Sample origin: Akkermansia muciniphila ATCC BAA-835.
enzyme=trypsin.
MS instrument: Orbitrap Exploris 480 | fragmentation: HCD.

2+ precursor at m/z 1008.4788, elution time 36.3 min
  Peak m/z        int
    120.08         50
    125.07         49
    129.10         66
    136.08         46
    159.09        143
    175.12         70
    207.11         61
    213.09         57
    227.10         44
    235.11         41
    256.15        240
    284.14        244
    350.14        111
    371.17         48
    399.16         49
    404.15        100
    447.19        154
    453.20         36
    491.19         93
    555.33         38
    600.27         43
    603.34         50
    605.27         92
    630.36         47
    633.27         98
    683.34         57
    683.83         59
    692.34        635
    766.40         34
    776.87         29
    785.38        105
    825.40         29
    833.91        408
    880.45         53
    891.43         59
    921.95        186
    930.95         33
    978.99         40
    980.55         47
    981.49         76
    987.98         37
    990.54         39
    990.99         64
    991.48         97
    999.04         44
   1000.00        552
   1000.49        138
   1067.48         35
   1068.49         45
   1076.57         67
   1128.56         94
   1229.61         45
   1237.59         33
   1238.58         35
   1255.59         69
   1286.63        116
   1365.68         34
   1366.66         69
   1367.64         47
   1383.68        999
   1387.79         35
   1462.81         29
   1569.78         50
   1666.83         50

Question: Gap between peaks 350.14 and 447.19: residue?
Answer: Spacing 97.05 -> proline (P), residue mass 97.05.

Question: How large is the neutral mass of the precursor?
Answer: First m/z − 1.00728, then × 2: 2014.943 Da.

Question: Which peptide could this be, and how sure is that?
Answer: AYDPWPGTFTNYWNRK
Confidence: 99%

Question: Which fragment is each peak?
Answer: y4 603.34, y5 766.40, y6 880.45, y7 981.49, y8 1128.56, y9 1229.61, y10 1286.63, y11 1383.68, y11++ 692.34, y12 1569.78, y12++ 785.38, y13 1666.83, y13++ 833.91, y14++ 891.43, b2 235.11, b3 350.14, b4 447.19, b5 633.27, y1-H2O 129.10, y11-H2O 1365.68, y11-NH3 1366.66, y11-H2O++ 683.34, y11-NH3++ 683.83, y12-NH3++ 776.87, y13-NH3++ 825.40, a2 207.11, a5 605.27, int(DP) 213.09, int(PW-CO) 256.15, int(PW) 284.14, int(DPW) 399.16, F immonium 120.08, Y immonium 136.08, W immonium 159.09

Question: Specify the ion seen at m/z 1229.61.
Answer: At m/z 1229.61 the ion is y9, which denotes the last 9 residues (TFTNYWNRK), charge 1+.

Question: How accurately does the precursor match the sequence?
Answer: The theoretical value, m/z 1008.4736, yields a relative error of +5.2 ppm.

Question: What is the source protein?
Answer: Methionyl-tRNA formyltransferase (fmt, B2UQR9), residues 225 to 240.

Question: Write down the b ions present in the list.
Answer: b2, b3, b4 and b5.